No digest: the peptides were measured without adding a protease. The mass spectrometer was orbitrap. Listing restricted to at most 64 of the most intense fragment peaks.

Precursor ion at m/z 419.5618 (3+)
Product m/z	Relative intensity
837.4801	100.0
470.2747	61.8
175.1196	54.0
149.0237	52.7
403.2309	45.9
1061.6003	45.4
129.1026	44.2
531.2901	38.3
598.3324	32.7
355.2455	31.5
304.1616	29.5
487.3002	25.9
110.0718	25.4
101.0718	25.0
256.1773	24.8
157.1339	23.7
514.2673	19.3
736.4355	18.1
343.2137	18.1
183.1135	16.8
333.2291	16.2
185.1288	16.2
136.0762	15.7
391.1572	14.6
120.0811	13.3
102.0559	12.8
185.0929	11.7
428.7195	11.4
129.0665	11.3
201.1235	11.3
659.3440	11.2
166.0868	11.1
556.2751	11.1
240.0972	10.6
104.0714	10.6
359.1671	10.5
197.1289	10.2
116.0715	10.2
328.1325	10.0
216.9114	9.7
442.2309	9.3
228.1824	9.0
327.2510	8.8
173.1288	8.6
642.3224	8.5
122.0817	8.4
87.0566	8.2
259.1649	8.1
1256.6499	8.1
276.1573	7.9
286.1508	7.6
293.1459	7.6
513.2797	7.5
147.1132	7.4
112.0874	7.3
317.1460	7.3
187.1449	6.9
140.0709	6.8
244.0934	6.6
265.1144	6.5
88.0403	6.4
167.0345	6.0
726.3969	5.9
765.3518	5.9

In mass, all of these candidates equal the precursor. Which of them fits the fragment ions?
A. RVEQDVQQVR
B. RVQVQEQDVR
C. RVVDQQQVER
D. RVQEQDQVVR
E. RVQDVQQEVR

Choice C (RVVDQQQVER). The number of matched b and y ions is 3 for A, 2 for B, 10 for C, 3 for D and 7 for E.

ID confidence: 99%
Marked peaks:
  470.2747 b4
  175.1196 y1
  403.2309 y3
  531.2901 y4
  598.3324 b5
  355.2455 b3
  304.1616 y2
  101.0718 imm(Q)
  256.1773 b2
  514.2673 y4-NH3
  120.0811 b2-NH3(2+)
  102.0559 imm(E)
  659.3440 y5
  442.2309 internal VVDQ
  228.1824 a2
  327.2510 a3
  642.3224 y5-NH3
  286.1508 y2-H2O
  513.2797 y4-H2O
  112.0874 imm(R-NH3)
  88.0403 imm(D)
  726.3969 b6